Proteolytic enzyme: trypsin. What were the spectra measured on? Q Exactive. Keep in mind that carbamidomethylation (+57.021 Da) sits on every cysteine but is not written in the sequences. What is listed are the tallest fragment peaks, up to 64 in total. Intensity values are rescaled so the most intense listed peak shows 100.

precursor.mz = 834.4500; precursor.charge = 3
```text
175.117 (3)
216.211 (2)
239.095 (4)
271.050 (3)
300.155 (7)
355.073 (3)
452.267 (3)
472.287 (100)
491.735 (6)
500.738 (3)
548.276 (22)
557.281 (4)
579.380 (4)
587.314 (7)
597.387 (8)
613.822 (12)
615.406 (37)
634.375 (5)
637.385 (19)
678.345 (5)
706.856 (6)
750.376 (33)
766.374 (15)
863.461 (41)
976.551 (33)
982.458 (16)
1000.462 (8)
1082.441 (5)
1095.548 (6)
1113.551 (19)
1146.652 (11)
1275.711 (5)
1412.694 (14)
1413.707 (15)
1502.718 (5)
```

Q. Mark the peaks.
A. 175.117 (y1); 300.155 (int(LEG)); 472.287 (y4); 491.735 (b9-18^2); 500.738 (b9^2); 548.276 (b10-18^2); 557.281 (b10^2); 587.314 (y5); 613.822 (b11^2); 678.345 (b12^2); 706.856 (b13^2); 750.376 (y6); 766.374 (b7); 863.461 (y7); 976.551 (y8); 982.458 (b9-18); 1000.462 (b9); 1095.548 (b10-18); 1113.551 (b10); 1146.652 (y10); 1412.694 (b13); 1413.707 (b13 M+1)

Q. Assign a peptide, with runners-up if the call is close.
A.
1. HLLDDTAFSLLEGLLIYDPSLR, probability 99%

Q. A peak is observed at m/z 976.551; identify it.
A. m/z 976.551 represents y8, namely the last 8 residues (LIYDPSLR), charge 1+.